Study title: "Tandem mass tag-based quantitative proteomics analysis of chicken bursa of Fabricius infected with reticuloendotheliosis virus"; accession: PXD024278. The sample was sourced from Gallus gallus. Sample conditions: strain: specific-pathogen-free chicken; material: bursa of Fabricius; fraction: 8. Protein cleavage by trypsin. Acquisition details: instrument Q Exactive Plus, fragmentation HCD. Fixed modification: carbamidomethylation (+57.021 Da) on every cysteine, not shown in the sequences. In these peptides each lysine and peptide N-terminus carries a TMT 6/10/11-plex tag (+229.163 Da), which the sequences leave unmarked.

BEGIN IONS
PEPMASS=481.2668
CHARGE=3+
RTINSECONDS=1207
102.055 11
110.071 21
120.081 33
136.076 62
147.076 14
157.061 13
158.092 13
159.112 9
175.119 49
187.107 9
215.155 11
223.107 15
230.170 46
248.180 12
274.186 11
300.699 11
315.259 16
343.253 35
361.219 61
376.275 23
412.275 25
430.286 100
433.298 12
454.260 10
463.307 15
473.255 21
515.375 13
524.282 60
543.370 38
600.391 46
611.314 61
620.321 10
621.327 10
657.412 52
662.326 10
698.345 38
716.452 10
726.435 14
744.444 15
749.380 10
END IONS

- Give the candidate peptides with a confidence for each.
  ISLGGSSSYSVR - almost certain, 99%

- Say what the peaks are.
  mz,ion
136.076,imm. Y
158.092,y1-NH3
159.112,internal SV-CO
175.119,y1
187.107,internal SV
230.170,cleaved tag
274.186,y2
315.259,a1
343.253,b1
361.219,y3
412.275,b2-H2O
430.286,b2
515.375,a3
524.282,y4
543.370,b3
600.391,b4
611.314,y5
657.412,b5
698.345,y6
716.452,a6
726.435,b6-H2O
744.444,b6

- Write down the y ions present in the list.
  y1, y2, y3, y4, y5 and y6.

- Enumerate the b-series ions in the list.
  b1, b2, b3, b4, b5 and b6.

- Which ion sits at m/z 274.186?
  You are looking at y2 at m/z 274.186, which corresponds to the last 2 residues (VR), charge 1+.

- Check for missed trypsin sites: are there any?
  Missed cleavages: none.